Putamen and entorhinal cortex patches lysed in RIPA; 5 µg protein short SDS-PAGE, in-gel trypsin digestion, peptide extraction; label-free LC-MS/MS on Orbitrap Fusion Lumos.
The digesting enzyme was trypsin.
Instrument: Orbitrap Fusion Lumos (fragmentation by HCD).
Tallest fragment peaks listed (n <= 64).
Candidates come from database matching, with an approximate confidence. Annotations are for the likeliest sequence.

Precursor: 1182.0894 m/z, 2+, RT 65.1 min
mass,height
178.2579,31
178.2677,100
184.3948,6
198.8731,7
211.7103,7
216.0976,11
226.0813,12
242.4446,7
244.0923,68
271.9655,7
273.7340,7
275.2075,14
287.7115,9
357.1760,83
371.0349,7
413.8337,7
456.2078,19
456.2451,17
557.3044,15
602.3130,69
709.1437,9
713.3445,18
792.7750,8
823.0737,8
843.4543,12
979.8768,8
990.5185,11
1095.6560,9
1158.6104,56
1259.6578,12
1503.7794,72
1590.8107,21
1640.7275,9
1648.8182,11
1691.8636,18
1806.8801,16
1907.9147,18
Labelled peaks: 275.2075 y2 +KK; 602.3130 y5 +PDD; 843.4543 y7 +LQ; 990.5185 y8 +F; 1158.6104 y10 +PA; 1259.6578 y11 +T; 1503.7794 y13 +PF; 1590.8107 y14 +S; 1691.8636 y15 +T; 1806.8801 y16 +D; 244.0923 b2 +NE; 357.1760 b3 +I; 456.2451 b4 +V; 713.3445 y6-NH3; 226.0813 b2-H2O; 216.0976 a2; 456.2078 int PDDK; 557.3044 int PAFLQ
Candidate peptides:
* NEIVTDTSPFTPAFLQPDDKK [99%]
Theoretical neutral mass: 2362.1693 Da; Intensity explained: 66%; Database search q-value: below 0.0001; Source protein: Microtubule-associated protein (MAP2, A0A8I5R684); Residues: 413-433; Observed mass: 2362.164 Da; Order taken from the database: N1-E2, P9-F10, P12-A13, L15-Q16, P17-D19